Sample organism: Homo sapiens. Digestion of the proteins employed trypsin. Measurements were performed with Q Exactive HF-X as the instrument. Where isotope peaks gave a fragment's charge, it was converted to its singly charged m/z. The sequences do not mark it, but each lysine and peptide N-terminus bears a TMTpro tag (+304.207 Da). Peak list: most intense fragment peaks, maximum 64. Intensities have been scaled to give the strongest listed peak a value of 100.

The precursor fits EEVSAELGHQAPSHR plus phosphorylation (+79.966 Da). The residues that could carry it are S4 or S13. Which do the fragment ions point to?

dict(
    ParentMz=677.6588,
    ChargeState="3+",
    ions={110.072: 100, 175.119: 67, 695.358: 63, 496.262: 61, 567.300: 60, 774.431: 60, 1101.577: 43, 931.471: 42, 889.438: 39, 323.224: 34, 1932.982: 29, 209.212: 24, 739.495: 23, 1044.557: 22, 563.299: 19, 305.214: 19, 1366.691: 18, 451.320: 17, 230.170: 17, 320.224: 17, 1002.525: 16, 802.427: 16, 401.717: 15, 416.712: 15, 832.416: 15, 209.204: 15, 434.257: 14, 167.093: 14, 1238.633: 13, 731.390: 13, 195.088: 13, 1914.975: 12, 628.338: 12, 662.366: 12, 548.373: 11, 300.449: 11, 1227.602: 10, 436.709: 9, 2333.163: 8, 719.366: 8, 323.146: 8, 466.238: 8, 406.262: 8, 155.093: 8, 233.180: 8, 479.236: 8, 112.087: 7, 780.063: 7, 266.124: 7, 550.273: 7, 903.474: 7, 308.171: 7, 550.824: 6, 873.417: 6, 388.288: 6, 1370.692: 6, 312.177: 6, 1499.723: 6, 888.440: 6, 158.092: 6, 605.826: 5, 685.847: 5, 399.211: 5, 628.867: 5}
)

The modification resides on S4; written in full, EEVS(+79.97)AELGHQAPSHR. The ion evidence from y4 at 496.262, y5 at 567.300 and y6 at 695.358 matches a modified S4 and not a modification on S13.

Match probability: 0.99
Fragment ions:
- immonium H, 110.07
- immonium R-NH3, 112.09
- y1-NH3, 158.09
- internal GH-CO, 167.09
- y1, 175.12
- internal GH, 195.09
- internal HQ, 266.12
- tag ion, 305.21
- internal LGH, 308.17
- y2, 312.18
- internal GHQ, 323.15
- y3, 399.21
- a1, 406.26
- y7++, 416.71
- b1, 434.26
- y8-NH3++, 436.71
- y4-NH3, 479.24
- y4, 496.26
- y5-NH3, 550.27
- b2, 563.30
- y5, 567.30
- b3, 662.37
- y13-H3PO4++, 685.85
- y6, 695.36
- b11-H3PO4++, 719.37
- b4-H3PO4, 731.39
- b5-H3PO4, 802.43
- y7, 832.42
- y8, 889.44
- b6-H3PO4, 931.47
- y9, 1002.53
- b7-H3PO4, 1044.56
- b8-H3PO4, 1101.58
- b9-H3PO4, 1238.63
- b10-H3PO4, 1366.69
- y13-H3PO4, 1370.69
- y14-H3PO4, 1499.72